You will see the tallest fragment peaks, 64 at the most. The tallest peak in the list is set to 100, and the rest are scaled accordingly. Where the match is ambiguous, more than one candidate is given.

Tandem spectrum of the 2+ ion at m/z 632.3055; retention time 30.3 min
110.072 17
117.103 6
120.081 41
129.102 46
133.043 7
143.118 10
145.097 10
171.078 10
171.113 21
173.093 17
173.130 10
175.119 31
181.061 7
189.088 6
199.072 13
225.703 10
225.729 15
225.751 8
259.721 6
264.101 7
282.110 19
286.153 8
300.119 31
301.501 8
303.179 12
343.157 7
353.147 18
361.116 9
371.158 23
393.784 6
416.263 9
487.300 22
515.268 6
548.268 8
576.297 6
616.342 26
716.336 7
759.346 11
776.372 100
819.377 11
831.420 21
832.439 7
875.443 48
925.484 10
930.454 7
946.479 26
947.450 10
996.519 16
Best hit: ESTAVC[Carbamidomethyl]EALQR, 99%
Modified residues: carbamidomethylation on C6; Theoretical neutral mass: 1262.5925 Da; Matched intensity: 56%; Bond coverage: 8 of 10; Taxon: Streptomyces peucetius; Order taken from the database: E1-T3
Fragment ions: 776.372 is y6, 875.443 is y7, 300.119 is b3-H2O, 175.119 is y1, 616.342 is y5, 946.479 is y8, 371.158 is b4-H2O, 487.300 is y4, 171.113 is int AV, 173.093 is int TA, 199.072 is b2-H2O, 303.179 is y2, 759.346 is y6-NH3, 143.118 is int AV-CO, 145.097 is int TA-CO, 361.116 is int C[Carbamidomethyl]EA, 416.263 is y3, 286.153 is y2-NH3, 133.043 is imm C(cam), 189.088 is a2

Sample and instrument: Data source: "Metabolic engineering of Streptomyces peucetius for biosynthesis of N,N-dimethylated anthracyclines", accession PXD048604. In terms of species, the sample is from Streptomyces peucetius subsp. caesius. The digesting enzyme was trypsin. The peptide ions were fragmented by HCD; the mass spectrometer was Q Exactive HF.